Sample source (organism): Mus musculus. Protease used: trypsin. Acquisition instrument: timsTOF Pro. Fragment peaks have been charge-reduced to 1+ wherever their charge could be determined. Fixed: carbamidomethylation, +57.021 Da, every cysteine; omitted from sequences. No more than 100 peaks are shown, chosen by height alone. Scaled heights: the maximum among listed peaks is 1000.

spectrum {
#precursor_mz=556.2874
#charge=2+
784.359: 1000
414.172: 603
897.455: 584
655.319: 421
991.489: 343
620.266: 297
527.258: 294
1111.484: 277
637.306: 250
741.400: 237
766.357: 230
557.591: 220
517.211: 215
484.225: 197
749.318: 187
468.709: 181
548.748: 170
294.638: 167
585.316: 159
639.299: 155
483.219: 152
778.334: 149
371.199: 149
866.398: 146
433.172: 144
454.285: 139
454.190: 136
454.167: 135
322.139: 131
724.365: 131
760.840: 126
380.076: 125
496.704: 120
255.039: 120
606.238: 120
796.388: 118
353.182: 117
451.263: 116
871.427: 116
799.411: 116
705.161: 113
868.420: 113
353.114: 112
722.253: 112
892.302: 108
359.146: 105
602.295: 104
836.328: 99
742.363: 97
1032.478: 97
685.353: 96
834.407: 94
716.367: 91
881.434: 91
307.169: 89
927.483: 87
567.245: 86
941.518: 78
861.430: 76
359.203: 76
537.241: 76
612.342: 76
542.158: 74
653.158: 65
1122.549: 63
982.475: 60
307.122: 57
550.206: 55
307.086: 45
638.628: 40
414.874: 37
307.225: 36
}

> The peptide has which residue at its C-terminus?
Histidine, symbol H.

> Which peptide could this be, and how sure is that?
TLLEQLGGSGH (high)

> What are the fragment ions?
414.172 [y5]; 527.258 [y6]; 585.316 [b5]; 637.306 [y7-18]; 655.319 [y7]; 766.357 [y8-18]; 784.359 [y8]; 897.455 [y9]

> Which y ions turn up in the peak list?
y5, y6, y7, y8 and y9.

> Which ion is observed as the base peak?
The ion y8 accounts for m/z 784.359: the last 8 residues (EQLGGSGH), charge 1+.

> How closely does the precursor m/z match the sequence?
Computed m/z 556.2907, giving -6.0 ppm error.

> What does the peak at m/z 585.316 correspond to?
mz=585.316; ion=b5; description=the first 5 residues (TLLEQ), charge 1+